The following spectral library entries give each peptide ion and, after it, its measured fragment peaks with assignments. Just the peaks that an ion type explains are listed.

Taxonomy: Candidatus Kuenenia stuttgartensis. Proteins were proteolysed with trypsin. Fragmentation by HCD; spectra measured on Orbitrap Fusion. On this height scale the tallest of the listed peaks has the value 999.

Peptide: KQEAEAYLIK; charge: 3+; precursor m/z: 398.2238
Peak: 120.08 / 999 b2-H2O 2+ | Peak: 129.10 / 481 y1-H2O | Peak: 130.09 / 225 y1-NH3 | Peak: 136.08 / 977 imm(Y)
Peak: 147.11 / 398 y1 | Peak: 260.20 / 262 y2 | Peak: 373.28 / 171 y3 | Peak: 386.20 / 125 b3
Peak: 457.24 / 141 b4 | Peak: 536.35 / 127 y4
Probability correct: 99%

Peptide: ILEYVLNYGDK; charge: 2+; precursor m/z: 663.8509
Peak: 129.10 / 49 y1-H2O | Peak: 136.08 / 76 imm(Y) | Peak: 147.11 / 33 y1 | Peak: 199.18 / 999 a2
Peak: 215.14 / 73 internal LE-CO | Peak: 227.18 / 542 b2 | Peak: 228.14 / 66 internal LN | Peak: 235.15 / 40 internal YV-CO
Peak: 243.14 / 129 internal LE | Peak: 262.14 / 37 y2 | Peak: 263.14 / 40 internal YV | Peak: 265.12 / 65 internal EY-CO
Peak: 293.11 / 82 internal EY | Peak: 319.16 / 130 y3 | Peak: 327.20 / 43 internal VLN | Peak: 346.18 / 30 y6-H2O 2+
Peak: 356.22 / 196 b3 | Peak: 374.17 / 72 internal EYV-H2O | Peak: 392.18 / 88 internal EYV | Peak: 406.20 / 75 internal LEY
Peak: 482.23 / 314 y4 | Peak: 505.27 / 67 internal LEYV | Peak: 519.28 / 39 b4 | Peak: 579.24 / 87 y5-NH3
Peak: 596.27 / 405 y5 | Peak: 692.33 / 45 y6-NH3 | Peak: 709.36 / 650 y6 | Peak: 808.42 / 447 y7
Peak: 971.49 / 669 y8 | Peak: 1082.52 / 151 y9-H2O | Peak: 1100.53 / 930 y9 | Peak: 1213.62 / 240 y10
Probability correct: 99%

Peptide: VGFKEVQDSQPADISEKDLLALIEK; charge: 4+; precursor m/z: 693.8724
Peak: 120.08 / 84 imm(F) | Peak: 129.10 / 149 a2 | Peak: 147.11 / 69 y1 | Peak: 157.10 / 66 b2
Peak: 243.14 / 130 internal IE | Peak: 258.15 / 89 y2-H2O | Peak: 276.16 / 129 y2 | Peak: 284.13 / 161 internal PAD
Peak: 389.24 / 94 y3 | Peak: 397.21 / 59 internal PADI | Peak: 452.23 / 99 b8 2+ | Peak: 502.33 / 61 y4
Peak: 552.32 / 147 y15 3+ | Peak: 561.31 / 80 b5 | Peak: 573.36 / 98 y5 | Peak: 660.38 / 131 b6
Peak: 686.41 / 101 y12 2+ | Peak: 743.93 / 97 y13 2+ | Peak: 779.44 / 75 y14 2+ | Peak: 779.95 / 96 y14 2+ iso1
Peak: 788.43 / 103 b7 | Peak: 827.97 / 999 y15 2+ | Peak: 883.49 / 126 y16-NH3 2+ | Peak: 903.46 / 91 b8
Peak: 914.56 / 100 y8 | Peak: 972.48 / 57 b9-H2O | Peak: 990.49 / 80 b9 | Peak: 1042.66 / 80 y9
Peak: 1258.73 / 128 y11
Probability correct: 99%

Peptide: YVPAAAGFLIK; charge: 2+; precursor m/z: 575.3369
Peak: 120.08 / 60 imm(F) | Peak: 129.10 / 65 y1-H2O | Peak: 130.09 / 44 y1-NH3 | Peak: 136.08 / 429 imm(Y)
Peak: 141.10 / 242 internal PA-CO | Peak: 147.11 / 128 y1 | Peak: 169.10 / 305 internal PA | Peak: 235.15 / 751 a2
Peak: 240.14 / 135 internal PAA | Peak: 260.20 / 84 y2 | Peak: 263.14 / 118 b2 | Peak: 311.17 / 71 internal PAAA
Peak: 373.28 / 48 y3 | Peak: 389.22 / 57 internal AGFL | Peak: 444.27 / 999 y9 2+ | Peak: 515.26 / 163 internal PAAAGF
Peak: 577.37 / 147 y5 | Peak: 648.41 / 192 y6 | Peak: 719.45 / 699 y7 | Peak: 790.49 / 595 y8
Peak: 887.54 / 762 y9
Probability correct: 99%

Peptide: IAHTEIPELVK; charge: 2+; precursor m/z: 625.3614
Peak: 129.10 / 481 y1-H2O | Peak: 130.09 / 223 y1-NH3 | Peak: 147.11 / 481 y1 | Peak: 246.18 / 268 y2
Peak: 322.19 / 483 b3 | Peak: 524.30 / 878 y9-H2O 2+ | Peak: 533.30 / 999 y9 2+ | Peak: 552.28 / 275 b5
Peak: 559.82 / 343 y10-H2O 2+ | Peak: 568.82 / 234 y10 2+ | Peak: 585.36 / 547 y5 | Peak: 616.36 / 334 parent-H2O 2+
Peak: 665.37 / 381 b6 | Peak: 827.49 / 303 y7 | Peak: 891.46 / 326 b8 | Peak: 928.54 / 865 y8
Probability correct: 99%